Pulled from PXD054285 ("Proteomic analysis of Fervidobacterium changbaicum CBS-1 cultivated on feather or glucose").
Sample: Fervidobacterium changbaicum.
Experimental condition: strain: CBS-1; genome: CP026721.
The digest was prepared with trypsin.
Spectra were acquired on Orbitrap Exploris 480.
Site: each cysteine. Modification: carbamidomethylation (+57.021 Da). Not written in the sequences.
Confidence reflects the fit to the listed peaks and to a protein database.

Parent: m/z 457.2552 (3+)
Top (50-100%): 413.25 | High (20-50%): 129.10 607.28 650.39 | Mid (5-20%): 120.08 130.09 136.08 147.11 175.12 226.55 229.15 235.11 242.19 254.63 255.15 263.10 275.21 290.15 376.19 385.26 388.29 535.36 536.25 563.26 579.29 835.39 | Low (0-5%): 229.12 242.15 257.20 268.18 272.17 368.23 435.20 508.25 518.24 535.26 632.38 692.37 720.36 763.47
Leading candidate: YRDTAIDFLKK
Match probability: 99%
Mods: none
Molecular formula: C63H100N16O18
Mass error: +2.6 ppm
Matched intensity: 53%
Bond coverage: 8 of 10
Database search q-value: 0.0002
From protein: Sugar ABC transporter substrate-binding protein (CBS1_03595, A0ABX5QR18)
Residues: 309-319
Neutral mass: 1368.744 Da
Order not shown by the fragments: Y1-D3
Fragment matches: 147.11 y1 | 275.21 y2 | 388.29 y3 | 535.36 y4 | 268.18 y4++ | 650.39 y5 | 763.47 y6 | 435.20 b3 | 536.25 b4 | 607.28 b5 | 720.36 b6 | 835.39 b7 | 129.10 y1-H2O | 130.09 y1-NH3 | 257.20 y2-H2O | 632.38 y5-H2O | 518.24 b4-H2O | 508.25 a4 | 579.29 a5 | 692.37 a6 | 376.19 internal-IDF | 120.08 Imm-F | 136.08 Imm-Y